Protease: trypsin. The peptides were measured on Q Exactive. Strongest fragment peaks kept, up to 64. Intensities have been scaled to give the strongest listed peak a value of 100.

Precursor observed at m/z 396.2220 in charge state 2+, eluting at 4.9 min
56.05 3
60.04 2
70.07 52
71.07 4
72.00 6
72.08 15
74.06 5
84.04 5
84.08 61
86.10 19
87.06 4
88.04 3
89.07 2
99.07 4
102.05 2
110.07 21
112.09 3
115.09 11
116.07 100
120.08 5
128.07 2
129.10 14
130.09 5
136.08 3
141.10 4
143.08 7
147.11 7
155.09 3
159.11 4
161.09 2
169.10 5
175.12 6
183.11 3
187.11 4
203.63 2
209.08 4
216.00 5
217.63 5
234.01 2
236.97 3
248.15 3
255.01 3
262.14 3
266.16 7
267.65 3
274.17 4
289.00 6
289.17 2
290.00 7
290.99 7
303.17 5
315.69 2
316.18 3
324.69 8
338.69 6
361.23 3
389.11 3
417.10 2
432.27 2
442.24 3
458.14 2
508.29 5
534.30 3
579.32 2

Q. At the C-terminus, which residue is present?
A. P = proline.

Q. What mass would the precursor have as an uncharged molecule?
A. 790.429 Da, i.e. (m/z − 1.00728) × 2.

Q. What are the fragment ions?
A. {"70.07": "imm. P", "84.04": "imm. E-H2O", "84.08": "imm. K-NH3", "86.10": "imm. L/I", "102.05": "imm. E", "110.07": "imm. H", "116.07": "y1", "169.10": "y2-H2O", "187.11": "y2", "248.15": "b2-H2O", "266.16": "b2", "303.17": "b5^2", "338.69": "b6^2", "361.23": "b3-H2O", "508.29": "b4"}

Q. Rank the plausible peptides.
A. HKIEPAP (90%)

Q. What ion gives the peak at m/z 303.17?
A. The ion b5^2 gives the peak at m/z 303.17; it corresponds to the first 5 residues (HKIEP), charge 2+.

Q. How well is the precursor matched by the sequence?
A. The calculated m/z comes out at 396.2241, for an error of -5.4 ppm.

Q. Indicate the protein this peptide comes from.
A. Putative Cation efflux system protein CzcB (NITMOv2_3909, A0A0K2GH59), residues 394 to 400.

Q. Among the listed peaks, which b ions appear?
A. b2, b4, b5 and b6.